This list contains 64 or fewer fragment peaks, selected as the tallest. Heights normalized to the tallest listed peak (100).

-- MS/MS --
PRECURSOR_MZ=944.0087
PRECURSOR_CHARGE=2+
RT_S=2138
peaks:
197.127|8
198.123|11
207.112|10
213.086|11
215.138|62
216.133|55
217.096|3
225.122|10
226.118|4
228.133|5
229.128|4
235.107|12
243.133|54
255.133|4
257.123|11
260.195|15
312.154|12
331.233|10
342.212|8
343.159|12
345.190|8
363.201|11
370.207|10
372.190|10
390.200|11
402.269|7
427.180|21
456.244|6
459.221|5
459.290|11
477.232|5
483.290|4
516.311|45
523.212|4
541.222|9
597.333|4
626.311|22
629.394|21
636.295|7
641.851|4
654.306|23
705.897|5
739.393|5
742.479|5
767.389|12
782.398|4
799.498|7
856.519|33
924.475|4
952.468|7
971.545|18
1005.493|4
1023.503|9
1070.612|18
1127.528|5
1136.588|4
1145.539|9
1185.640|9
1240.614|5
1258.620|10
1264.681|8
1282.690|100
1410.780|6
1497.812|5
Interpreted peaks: 260.195 y2 +LK, 331.233 y3 +A, 402.269 y4 +A, 459.290 y5 +G, 516.311 y6 +G, 629.394 y7 +I, 742.479 y8 +L, 799.498 y9 +G, 856.519 y10 +G, 971.545 y11 +D, 1070.612 y12 +V, 1185.640 y13 +D, 1282.690 y14 +P, 641.851 y14(2+), 1410.780 y15 +K, 705.897 y15(2+), 1497.812 y16 +S, 243.133 b2 +EI, 390.200 b3 +F, 477.232 b4 +S, 1145.539 b11, 1258.620 b12 +L, 1264.681 y14-18, 225.122 b2-18, 372.190 b3-18, 459.221 b4-18, 1127.528 b11-18, 1240.614 b12-18, 215.138 a2, 198.123 internal-SK-18, 207.112 internal-FS-28, 213.086 internal-PD, 216.133 internal-SK, 217.096 internal-FS-18, 228.133 internal-GGL, 235.107 internal-FS, 257.123 internal-GGAA, 312.154 internal-PDV, 343.159 internal-DGGL, 345.190 internal-FSK-18, 363.201 internal-FSK, 427.180 internal-PDVD, 541.222 internal-PDVDGG
Candidates: {"EIFSKPDVDGGLIGGAALK": "near certain"}
Mods: none
Molecular formula: C85H139N21O27
Theoretical neutral mass: 1886.0149 Da
Precursor error: -6.4 ppm
Intensity explained: 82%
Bonds covered: 16 of 18
Source protein: Triosephosphate isomerase (tpiA, A5FE44)
Organism: Flavobacterium johnsoniae
Measured neutral mass: 1886.003 Da

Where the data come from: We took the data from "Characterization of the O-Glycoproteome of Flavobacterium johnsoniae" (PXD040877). Organism of origin: Flavobacterium johnsoniae UW101. Recorded for this sample: strain: UW101; material: soluble fraction; extract: SDS-PAGE gel bands, trypsin digest. Protease used: trypsin. Instrument | Orbitrap Fusion Lumos.